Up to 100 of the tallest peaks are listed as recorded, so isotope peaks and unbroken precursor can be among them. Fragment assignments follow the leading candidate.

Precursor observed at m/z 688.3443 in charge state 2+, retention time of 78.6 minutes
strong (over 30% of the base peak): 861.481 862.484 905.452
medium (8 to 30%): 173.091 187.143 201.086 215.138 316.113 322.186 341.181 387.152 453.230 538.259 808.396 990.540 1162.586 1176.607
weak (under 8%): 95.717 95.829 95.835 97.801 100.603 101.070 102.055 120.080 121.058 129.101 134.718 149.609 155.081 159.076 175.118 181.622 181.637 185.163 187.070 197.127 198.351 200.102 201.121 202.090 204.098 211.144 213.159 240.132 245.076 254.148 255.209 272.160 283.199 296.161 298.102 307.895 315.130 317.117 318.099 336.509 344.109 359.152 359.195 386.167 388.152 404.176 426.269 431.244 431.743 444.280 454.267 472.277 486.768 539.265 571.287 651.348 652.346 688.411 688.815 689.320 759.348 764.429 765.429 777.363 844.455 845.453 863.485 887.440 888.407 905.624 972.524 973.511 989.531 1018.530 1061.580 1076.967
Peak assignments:
* 101.070 = imm(Q)
* 102.055 = imm(E)
* 120.080 = imm(F)
* 173.091 = a2
* 175.118 = y1
* 201.086 = b2
* 202.090 = b2 iso1
* 298.102 = b3-H2O
* 315.130 = internal DAQ
* 316.113 = b3
* 317.117 = b3 iso1
* 322.186 = y2
* 387.152 = b4
* 388.152 = b4 iso1
* 431.244 = y7²⁺
* 538.259 = y4
* 539.265 = y4 iso1
* 651.348 = y5
* 764.429 = y6
* 844.455 = y7-NH3
* 845.453 = y7-NH3 iso1
* 861.481 = y7
* 972.524 = y8-NH3
* 989.531 = y8
Possible sequences:
#1 AEDAQPLLSEFR (0.99)
Elemental formula: C60H94N16O21; Precursor error: -2.8 ppm; Intensity explained: 31%; Cleavages seen: 9 of 11; Protein's organism: Arabidopsis thaliana; Precursor neutral mass: 1374.674 Da; Termini: one end was not made by the enzyme

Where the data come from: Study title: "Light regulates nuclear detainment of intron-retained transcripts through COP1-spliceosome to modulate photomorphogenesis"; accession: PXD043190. Organism of origin: Arabidopsis thaliana. Protease used: trypsin. Fragment spectra were generated by HCD and measured on Orbitrap Fusion.